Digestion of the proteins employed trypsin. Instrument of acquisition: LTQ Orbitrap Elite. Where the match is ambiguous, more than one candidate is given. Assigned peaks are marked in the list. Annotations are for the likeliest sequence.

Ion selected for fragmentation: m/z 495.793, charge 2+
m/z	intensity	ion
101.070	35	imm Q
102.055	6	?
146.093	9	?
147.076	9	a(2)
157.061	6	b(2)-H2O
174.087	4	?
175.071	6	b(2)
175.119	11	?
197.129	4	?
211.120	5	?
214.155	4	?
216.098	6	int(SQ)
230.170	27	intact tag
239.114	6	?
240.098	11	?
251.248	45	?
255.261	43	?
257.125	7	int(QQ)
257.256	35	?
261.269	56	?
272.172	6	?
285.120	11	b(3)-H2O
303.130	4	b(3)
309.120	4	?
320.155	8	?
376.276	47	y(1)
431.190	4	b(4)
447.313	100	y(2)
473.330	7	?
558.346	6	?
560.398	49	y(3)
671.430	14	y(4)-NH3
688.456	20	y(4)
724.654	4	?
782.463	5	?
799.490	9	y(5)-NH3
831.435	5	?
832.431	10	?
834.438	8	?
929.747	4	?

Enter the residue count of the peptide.
7 residues in total.

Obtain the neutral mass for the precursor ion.
First m/z − 1.00728, then × 2: 989.571 Da.

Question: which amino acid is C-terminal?
Lysine, i.e. K.

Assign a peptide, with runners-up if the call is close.
1. SSQQLAK[TMT6plex] 99%

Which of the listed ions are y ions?
y1, y2, y3 and y4.

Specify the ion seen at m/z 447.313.
The m/z 447.313 peak is y(2), meaning the last 2 residues (AK), charge 1+.

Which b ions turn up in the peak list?
b2, b3 and b4.